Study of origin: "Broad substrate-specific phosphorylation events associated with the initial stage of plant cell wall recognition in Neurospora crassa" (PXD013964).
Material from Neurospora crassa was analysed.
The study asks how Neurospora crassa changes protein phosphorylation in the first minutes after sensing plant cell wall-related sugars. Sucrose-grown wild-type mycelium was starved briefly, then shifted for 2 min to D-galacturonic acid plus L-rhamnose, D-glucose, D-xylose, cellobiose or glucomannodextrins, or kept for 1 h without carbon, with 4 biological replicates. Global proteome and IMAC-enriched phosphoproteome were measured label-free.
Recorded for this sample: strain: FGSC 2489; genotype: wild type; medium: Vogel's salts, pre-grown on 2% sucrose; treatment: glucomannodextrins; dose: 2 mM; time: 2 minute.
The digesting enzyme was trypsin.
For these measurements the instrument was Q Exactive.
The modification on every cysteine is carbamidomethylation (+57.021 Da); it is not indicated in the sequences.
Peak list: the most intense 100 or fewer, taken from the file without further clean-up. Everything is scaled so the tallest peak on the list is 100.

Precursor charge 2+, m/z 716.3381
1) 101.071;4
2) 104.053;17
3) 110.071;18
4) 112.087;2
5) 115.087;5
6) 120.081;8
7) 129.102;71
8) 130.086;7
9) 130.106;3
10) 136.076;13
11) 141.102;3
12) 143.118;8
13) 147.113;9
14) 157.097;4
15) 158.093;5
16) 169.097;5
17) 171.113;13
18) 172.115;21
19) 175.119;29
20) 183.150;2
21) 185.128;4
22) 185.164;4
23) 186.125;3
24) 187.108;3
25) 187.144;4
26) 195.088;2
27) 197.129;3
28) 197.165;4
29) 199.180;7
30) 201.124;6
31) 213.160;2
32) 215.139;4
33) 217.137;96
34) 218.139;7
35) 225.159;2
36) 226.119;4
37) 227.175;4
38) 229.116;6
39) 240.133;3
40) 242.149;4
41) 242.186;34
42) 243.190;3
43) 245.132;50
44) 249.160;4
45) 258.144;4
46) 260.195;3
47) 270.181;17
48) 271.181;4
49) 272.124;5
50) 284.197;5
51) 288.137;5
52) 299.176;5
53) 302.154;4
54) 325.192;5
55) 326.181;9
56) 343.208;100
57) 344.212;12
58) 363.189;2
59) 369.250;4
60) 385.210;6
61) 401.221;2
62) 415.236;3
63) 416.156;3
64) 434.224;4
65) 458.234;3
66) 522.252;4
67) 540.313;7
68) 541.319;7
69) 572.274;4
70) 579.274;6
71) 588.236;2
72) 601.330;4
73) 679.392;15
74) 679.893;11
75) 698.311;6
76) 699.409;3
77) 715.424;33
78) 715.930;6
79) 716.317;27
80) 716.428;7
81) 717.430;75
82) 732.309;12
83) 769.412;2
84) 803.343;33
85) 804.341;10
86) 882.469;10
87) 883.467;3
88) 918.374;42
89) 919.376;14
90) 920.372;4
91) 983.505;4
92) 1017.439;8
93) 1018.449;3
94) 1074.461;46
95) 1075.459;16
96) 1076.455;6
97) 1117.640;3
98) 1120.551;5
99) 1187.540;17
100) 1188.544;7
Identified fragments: 175.119 (y1), 343.208 (y3), 458.234 (y4), 572.274 (y5), 732.309 (y6), 803.343 (y7), 918.374 (y8), 1017.439 (y9), 1074.461 (y10), 1187.540 (y11), 245.132 (b2), 415.236 (b4), 158.093 (y1-NH3), 326.181 (y3-NH3), 217.137 (a2), 129.102 (GV-CO internal), 141.102 (PA-CO internal), 143.118 (IG-CO internal), 157.097 (GV internal), 169.097 (PA internal), 171.113 (IG internal), 199.180 (LI-CO internal), 227.175 (LI internal), 270.181 (IGV internal), 272.124 (GVD internal), 284.197 (LIG internal), 385.210 (IGVD internal), 104.053 (imm M), 112.087 (imm R-NH3), 130.106 (GV-CO internal 13C), 218.139 (a2 13C), 344.212 (y3 13C), 804.341 (y7 13C), 919.376 (y8 13C), 920.372 (y8 13C2), 1018.449 (y9 13C), 1075.459 (y10 13C), 1076.455 (y10 13C2), 1188.544 (y11 13C)
Best candidate: MLIGVDACNDPAR 0.99
Mods: only the fixed ones
Formula: C58H98N18O20S2
Monoisotopic mass: 1430.6646 Da
Mass error: -2.1 ppm
Matched intensity: 60%
Bond coverage: 10 of 12
Protein: Ergothioneine biosynthesis protein 1 (egt-1, Q7RX33)
Residues: 225-237
Residues whose order the peaks leave open: M1-L2, P11-A12